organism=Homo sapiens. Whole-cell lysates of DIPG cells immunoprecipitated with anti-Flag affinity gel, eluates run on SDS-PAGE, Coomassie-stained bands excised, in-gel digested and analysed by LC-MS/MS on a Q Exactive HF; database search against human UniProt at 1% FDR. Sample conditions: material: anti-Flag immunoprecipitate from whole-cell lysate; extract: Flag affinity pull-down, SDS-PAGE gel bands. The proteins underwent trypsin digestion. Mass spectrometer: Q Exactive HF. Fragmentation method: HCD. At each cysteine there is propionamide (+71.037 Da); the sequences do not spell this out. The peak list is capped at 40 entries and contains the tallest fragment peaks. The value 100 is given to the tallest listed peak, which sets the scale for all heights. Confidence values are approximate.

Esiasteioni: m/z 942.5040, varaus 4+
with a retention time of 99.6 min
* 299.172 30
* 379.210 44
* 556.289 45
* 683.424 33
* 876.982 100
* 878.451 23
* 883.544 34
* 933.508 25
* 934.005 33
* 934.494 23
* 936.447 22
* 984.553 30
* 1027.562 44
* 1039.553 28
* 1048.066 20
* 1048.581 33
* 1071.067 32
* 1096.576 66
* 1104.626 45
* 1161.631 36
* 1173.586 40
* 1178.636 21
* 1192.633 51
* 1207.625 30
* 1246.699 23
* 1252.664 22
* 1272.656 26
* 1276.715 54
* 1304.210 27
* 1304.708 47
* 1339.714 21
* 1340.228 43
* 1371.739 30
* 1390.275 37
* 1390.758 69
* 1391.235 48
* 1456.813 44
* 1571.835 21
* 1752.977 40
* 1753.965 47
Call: LGQWAIGYVTADGNILQTIPHNKPLFQALIDGFR (prob. 0.90)
PTMs: none | Calculated mass: 3765.9995 Da | Precursor error: -3.3 ppm | Protein match: E3 ubiquitin-protein ligase CBL (CBL, P22681) | Position in protein: 300-333 | Species: Homo sapiens | Residues whose order the peaks leave open: L1-Q3, W4-A5, I6-V9, G13-I15, Q17-T18, P20-K23, P24-D31, G32-R34
Annotated peaks:
* 299.172 30 b3
* 379.210 44 y3
* 556.289 45 b5
* 683.424 33 unassigned
* 876.982 100 y15²⁺
* 878.451 23 unassigned
* 883.544 34 unassigned
* 933.508 25 y16²⁺
* 934.005 33 y16²⁺ 13C
* 934.494 23 unassigned
* 936.447 22 unassigned
* 984.553 30 unassigned
* 1027.562 44 unassigned
* 1039.553 28 y18-NH3²⁺
* 1048.066 20 y18²⁺
* 1048.581 33 unassigned
* 1071.067 32 unassigned
* 1096.576 66 unassigned
* 1104.626 45 y19²⁺
* 1161.631 36 y10-H2O
* 1173.586 40 b22-NH3²⁺
* 1178.636 21 unassigned
* 1192.633 51 unassigned
* 1207.625 30 unassigned
* 1246.699 23 y22²⁺
* 1252.664 22 unassigned
* 1272.656 26 unassigned
* 1276.715 54 y11
* 1304.210 27 y23²⁺
* 1304.708 47 y23²⁺ 13C
* 1339.714 21 y24²⁺
* 1340.228 43 unassigned
* 1371.739 30 unassigned
* 1390.275 37 y25²⁺
* 1390.758 69 unassigned
* 1391.235 48 unassigned
* 1456.813 44 unassigned
* 1571.835 21 b29-H2O²⁺
* 1752.977 40 y15
* 1753.965 47 y15 13C